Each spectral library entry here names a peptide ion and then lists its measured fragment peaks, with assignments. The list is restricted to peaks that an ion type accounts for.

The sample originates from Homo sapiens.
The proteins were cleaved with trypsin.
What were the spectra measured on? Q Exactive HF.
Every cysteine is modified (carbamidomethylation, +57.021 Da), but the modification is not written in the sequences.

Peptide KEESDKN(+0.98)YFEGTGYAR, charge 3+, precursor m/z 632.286
• m/z:120.081 h:49.3 ion:Imm-F
• m/z:136.076 h:60.2 ion:Imm-Y
• m/z:158.093 h:10.3 ion:y1-NH3
• m/z:175.119 h:58.4 ion:y1
• m/z:240.134 h:16.0 ion:b2-H2O
• m/z:258.144 h:11.4 ion:b2
• m/z:466.242 h:23.5 ion:y4
• m/z:567.290 h:18.0 ion:y5
• m/z:589.247 h:16.8 ion:b5
• m/z:624.311 h:100.0 ion:y6
• m/z:717.344 h:19.5 ion:b6
• m/z:735.343 h:21.1 ion:y7-H2O
• m/z:753.353 h:82.5 ion:y7
• m/z:832.371 h:11.1 ion:b7
• m/z:883.885 h:12.1 ion:y15++
• m/z:900.422 h:72.8 ion:y8
• m/z:1063.490 h:33.0 ion:y9
• m/z:1178.515 h:25.0 ion:y10
Probability correct: 99%

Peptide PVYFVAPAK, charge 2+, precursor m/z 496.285
• m/z:120.081 h:5.9 ion:Imm-F
• m/z:129.103 h:22.1 ion:y1-H2O
• m/z:130.087 h:12.5 ion:y1-NH3
• m/z:136.076 h:11.1 ion:Imm-Y
• m/z:141.103 h:4.5 ion:int(AP-CO)
• m/z:147.113 h:27.8 ion:y1
• m/z:169.098 h:9.6 ion:int(AP)
• m/z:169.134 h:100.0 ion:a2
• m/z:197.129 h:36.2 ion:b2
• m/z:200.140 h:4.4 ion:y2-H2O
• m/z:201.124 h:2.5 ion:y2-NH3
• m/z:218.151 h:31.9 ion:y2
• m/z:235.145 h:2.4 ion:int(VY-CO)
• m/z:240.134 h:2.6 ion:int(APA)
• m/z:263.139 h:2.8 ion:int(VY)
• m/z:283.145 h:7.0 ion:int(YF-CO)
• m/z:297.192 h:4.1 ion:y3-H2O
• m/z:311.140 h:16.3 ion:int(YF)
• m/z:315.204 h:67.0 ion:y3
• m/z:318.182 h:2.8 ion:int(FVA)
• m/z:360.194 h:8.6 ion:b3
• m/z:386.241 h:24.8 ion:y4
• m/z:410.209 h:13.1 ion:int(VYF)
• m/z:481.245 h:4.4 ion:int(YFVA)
• m/z:485.311 h:9.5 ion:y5
• m/z:507.261 h:5.3 ion:b4
• m/z:606.327 h:2.5 ion:b5
• m/z:632.382 h:14.1 ion:y6
• m/z:677.367 h:3.5 ion:b6
• m/z:795.443 h:33.7 ion:y7
• m/z:894.510 h:9.7 ion:y8
Probability correct: 99%

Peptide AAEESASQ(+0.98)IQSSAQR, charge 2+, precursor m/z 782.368
• m/z:115.087 h:23.0 ion:a2
• m/z:143.082 h:45.4 ion:b2
• m/z:175.119 h:22.7 ion:y1
• m/z:201.087 h:18.0 ion:int(AE)
• m/z:231.098 h:5.4 ion:int(EE-CO)
• m/z:241.083 h:9.4 ion:int(EE-H2O)
• m/z:259.093 h:23.3 ion:int(EE)
• m/z:272.125 h:23.5 ion:b3
• m/z:303.178 h:6.1 ion:y2
• m/z:328.114 h:10.5 ion:int(EES-H2O)
• m/z:330.128 h:10.5 ion:int(AEE)
• m/z:346.127 h:6.6 ion:int(EES)
• m/z:374.219 h:8.7 ion:y3
• m/z:401.165 h:10.1 ion:b4
• m/z:461.248 h:16.3 ion:y4
• m/z:470.188 h:9.6 ion:b5-H2O
• m/z:488.197 h:6.5 ion:b5
• m/z:548.281 h:40.9 ion:y5
• m/z:659.316 h:7.2 ion:y6-NH3
• m/z:676.340 h:54.3 ion:y6
• m/z:789.424 h:53.0 ion:y7
• m/z:918.467 h:34.3 ion:y8
• m/z:987.483 h:6.6 ion:y9-H2O
• m/z:1005.499 h:100.0 ion:y9
• m/z:1076.537 h:52.6 ion:y10
• m/z:1145.560 h:8.5 ion:y11-H2O
• m/z:1163.570 h:61.2 ion:y11
• m/z:1274.610 h:7.1 ion:y12-H2O
• m/z:1292.609 h:27.2 ion:y12
Probability correct: 99%